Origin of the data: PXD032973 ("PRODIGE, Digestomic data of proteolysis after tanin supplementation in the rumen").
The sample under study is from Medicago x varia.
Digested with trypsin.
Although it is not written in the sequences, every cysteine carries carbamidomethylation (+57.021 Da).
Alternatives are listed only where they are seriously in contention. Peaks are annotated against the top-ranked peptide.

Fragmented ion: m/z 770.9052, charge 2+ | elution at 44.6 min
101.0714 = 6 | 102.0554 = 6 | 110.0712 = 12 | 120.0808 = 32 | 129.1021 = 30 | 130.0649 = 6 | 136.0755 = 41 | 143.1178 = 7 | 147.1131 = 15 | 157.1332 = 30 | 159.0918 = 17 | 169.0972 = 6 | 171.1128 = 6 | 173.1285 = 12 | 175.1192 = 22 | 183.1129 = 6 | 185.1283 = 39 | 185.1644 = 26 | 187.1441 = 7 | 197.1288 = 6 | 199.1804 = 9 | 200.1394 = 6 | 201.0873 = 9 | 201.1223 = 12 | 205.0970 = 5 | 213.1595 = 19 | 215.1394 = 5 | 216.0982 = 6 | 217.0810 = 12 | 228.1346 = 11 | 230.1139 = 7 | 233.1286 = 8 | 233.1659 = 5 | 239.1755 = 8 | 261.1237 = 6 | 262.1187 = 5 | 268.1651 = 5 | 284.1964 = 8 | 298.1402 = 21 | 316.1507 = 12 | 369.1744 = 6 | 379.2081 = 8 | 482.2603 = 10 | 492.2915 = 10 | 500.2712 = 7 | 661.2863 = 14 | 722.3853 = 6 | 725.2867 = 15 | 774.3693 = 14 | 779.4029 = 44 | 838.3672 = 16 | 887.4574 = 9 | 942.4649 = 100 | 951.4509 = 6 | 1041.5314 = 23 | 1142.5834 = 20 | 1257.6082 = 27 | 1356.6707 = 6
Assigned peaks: imm(E) (102.0554), imm(F) (120.0808), imm(Y) (136.0755), int. LG-CO (143.1178), a2 (157.1332), int. LG (171.1128), int. TV-CO (173.1285), y1 (175.1192), int. TV-H2O (183.1129), b2 (185.1283), int. LV-CO (185.1644), int. TV (201.1223), int. GF (205.0970), int. LV (213.1595), int. DT (217.0810), b3 (284.1964), int. VDT-H2O (298.1402), int. VDT (316.1507), y3 (379.2081), b5-H2O (482.2603), y4 (492.2915), b5 (500.2712), y6 (722.3853), y7 (779.4029), y8 (942.4649), y9 (1041.5314), y10 (1142.5834), y11 (1257.6082), y12 (1356.6707)
Assignment: ALVDTVYGTELGFR
Match confidence: confident, 99%
Chemical formula: C70H109N17O22; Monoisotopic mass: 1539.7933 Da; Mass error: +1.6 ppm; Matched intensity: 68%; Neutral mass: 1539.796 Da